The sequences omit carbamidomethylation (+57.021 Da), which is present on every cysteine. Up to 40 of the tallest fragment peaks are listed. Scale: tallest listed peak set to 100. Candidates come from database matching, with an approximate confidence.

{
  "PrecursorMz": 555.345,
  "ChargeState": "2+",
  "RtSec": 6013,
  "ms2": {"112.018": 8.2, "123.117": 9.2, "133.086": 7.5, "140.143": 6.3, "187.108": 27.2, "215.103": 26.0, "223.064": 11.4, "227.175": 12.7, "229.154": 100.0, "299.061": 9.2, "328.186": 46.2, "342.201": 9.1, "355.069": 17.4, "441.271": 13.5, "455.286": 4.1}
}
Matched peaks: y2 = 229.15 | b2 = 215.10 | b3 = 328.19 | b4 = 441.27 | a2 = 187.11 | int LL = 227.18 | int LLD = 342.20 | int LLLD = 455.29
Shortlist: {"DVLLLDVIPL": 0.85}
Mods: none
Elemental formula: C53H92N10O15
Calculated mass: 1108.6744 Da
Share of listed intensity explained: 78%
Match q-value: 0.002
Observed mass: 1108.675 Da
Stretches of unproven order: D1-V2, L5-I8, P9-L10

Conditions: Sample origin: Synechococcus elongatus PCC 7942 = FACHB-805. Experimental condition: strain: PCC 7942; material: isolated thylakoid membranes; genotype: wild type; medium: BG11; treatment: growth light (40 µmol photons m-2 s-1); time: 14 days. The protease here was trypsin. The instrument was Q Exactive.